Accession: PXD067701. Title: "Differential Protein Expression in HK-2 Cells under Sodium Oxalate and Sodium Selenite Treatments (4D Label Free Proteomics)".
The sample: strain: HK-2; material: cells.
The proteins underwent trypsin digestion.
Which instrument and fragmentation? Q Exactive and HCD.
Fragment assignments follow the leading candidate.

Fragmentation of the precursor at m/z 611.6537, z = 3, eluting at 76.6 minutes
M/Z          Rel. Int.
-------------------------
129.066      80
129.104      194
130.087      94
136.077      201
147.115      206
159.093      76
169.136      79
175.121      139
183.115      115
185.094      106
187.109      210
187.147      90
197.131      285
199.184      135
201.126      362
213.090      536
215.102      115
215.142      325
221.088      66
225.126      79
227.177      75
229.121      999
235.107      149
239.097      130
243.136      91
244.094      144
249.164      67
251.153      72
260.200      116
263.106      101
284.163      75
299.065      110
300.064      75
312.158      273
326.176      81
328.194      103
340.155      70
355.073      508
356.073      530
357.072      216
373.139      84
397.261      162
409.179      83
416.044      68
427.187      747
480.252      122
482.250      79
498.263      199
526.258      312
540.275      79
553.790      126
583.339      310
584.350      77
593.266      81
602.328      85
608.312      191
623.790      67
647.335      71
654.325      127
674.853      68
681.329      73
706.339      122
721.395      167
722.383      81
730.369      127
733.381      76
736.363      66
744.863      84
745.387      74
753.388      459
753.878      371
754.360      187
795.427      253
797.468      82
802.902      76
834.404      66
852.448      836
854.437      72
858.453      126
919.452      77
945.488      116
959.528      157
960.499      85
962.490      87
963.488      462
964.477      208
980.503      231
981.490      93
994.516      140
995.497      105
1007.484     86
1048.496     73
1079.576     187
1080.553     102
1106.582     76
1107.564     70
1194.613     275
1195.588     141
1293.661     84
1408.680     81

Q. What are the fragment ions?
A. 147.115: y1; 260.200: y2; 397.261: y3; 583.339: y4; 795.427: y6; 852.448: y7; 980.503: y8; 1079.576: y9; 1194.613: y10; 1293.661: y11; 647.335: y11++; 1408.680: y12; 753.388: y13++; 802.902: y14++; 229.121: b2; 328.194: b3; 540.275: b5; 754.360: b7; 981.490: b9; 129.104: y1-H2O; 130.087: y1-NH3; 681.329: y5-NH3; 962.490: y8-H2O; 482.250: y8-NH3++; 744.863: y13-NH3++; 736.363: b7-H2O; 963.488: b9-H2O; 964.477: b9-NH3; 201.126: a2; 312.158: DVP internal; 427.187: DVPD internal; 526.258: PDVDV internal; 159.093: Imm-W

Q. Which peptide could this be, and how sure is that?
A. IDVPDVDVQGPDWHLK
Confidence: 99%

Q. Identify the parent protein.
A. Neuroblast differentiation-associated protein AHNAK (AHNAK, Q09666), residues 4172 to 4187.

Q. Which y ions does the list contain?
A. y1, y2, y3, y4, y6, y7, y8, y9, y10, y11, y12, y13 and y14.

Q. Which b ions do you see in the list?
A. b2, b3, b5, b7 and b9.